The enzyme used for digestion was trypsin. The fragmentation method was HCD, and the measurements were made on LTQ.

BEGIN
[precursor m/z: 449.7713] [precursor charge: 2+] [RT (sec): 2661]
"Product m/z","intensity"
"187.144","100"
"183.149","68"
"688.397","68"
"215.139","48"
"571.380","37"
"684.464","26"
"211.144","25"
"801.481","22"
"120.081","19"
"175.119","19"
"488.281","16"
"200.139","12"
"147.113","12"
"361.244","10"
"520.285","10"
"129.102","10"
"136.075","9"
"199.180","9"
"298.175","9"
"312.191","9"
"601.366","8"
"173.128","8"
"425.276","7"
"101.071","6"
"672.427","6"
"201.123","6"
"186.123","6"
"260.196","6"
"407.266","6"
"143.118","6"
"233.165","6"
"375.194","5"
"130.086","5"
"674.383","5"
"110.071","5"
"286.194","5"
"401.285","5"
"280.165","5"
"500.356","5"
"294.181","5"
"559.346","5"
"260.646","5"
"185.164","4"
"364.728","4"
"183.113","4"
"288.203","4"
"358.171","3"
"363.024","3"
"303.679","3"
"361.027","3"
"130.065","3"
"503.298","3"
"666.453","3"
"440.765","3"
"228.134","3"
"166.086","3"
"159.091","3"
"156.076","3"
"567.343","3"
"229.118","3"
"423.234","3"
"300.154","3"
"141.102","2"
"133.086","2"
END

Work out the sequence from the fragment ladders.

For precursor m/z 449.7713 and charge 2+: neutral mass 897.528 Da.

y fragments, read from the C-terminus, starting with one water and one proton (19.018):
y1 175.119: +156.101 = R
y3 375.194: +200.075 = a gap that may be A + E (this step gives no order)
y4 488.281: +113.087 = L/I
y5 601.366: +113.085 = L/I
y6 688.397: +87.031 = S
y7 801.481: +113.084 = L/I
From the final y ion to the whole peptide (MH+): 97.05 = P

b series read N-terminus first; origin at a proton (1.007):
b2 211.144: +210.137 = a gap that may be L/I + P (this step gives no order)
b3 298.175: +87.031 = S

From these steps alone: PLSLL(200.075 Da)R. Mass does not tell L from I, so L stands for either.

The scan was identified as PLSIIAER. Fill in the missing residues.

The gap of 200.075 is AE, calculated 200.080.
The whole peptide comes to 897.528 Da, against 897.528 measured.

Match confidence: very high, 99%
Explained peaks: [(175.12, "y1"), (183.15, "a2"), (211.14, "b2"), (280.17, "b3-H2O"), (298.18, "b3"), (358.17, "y3-NH3"), (375.19, "y3"), (440.77, "precursor-H2O^2"), (488.28, "y4"), (601.37, "y5"), (688.40, "y6"), (801.48, "y7")]